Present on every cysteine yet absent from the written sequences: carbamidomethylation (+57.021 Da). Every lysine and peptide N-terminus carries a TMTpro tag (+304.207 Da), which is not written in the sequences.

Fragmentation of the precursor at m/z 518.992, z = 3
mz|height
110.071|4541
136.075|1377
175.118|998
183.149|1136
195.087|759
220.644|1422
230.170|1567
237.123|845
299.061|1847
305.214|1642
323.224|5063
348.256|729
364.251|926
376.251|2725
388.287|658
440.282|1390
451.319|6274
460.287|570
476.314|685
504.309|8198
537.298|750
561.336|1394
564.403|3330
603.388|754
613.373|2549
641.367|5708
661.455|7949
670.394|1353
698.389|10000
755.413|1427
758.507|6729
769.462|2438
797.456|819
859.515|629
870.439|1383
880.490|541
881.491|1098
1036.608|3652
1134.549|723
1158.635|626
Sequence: AQHGVPPLK
Est. probability: 99%
Modified residues: only the fixed ones | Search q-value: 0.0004 | Protein match: Golgi-associated plant pathogenesis-related protein 1 (Glipr2, Q9CYL5) | Location: 22-30 | Measured neutral mass: 1553.954 Da | Order taken from the database: none
Fragment annotation: immonium H at 110.07, internal HG at 195.09, whole tag at 305.21, a1 at 348.26, b1 at 376.25, y1 at 451.32, a2 at 476.31, b2 at 504.31, y2 at 564.40, a3 at 613.37, b3 at 641.37, y3 at 661.46, a4 at 670.39, b4 at 698.39, y4 at 758.51, a5 at 769.46, b5 at 797.46

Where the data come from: Source species: Mus musculus. Sample conditions: material: chondrocytes; extract: total protein (unenriched); fraction: 11. Proteins were digested with trypsin. Instrument of acquisition: Orbitrap Fusion Lumos.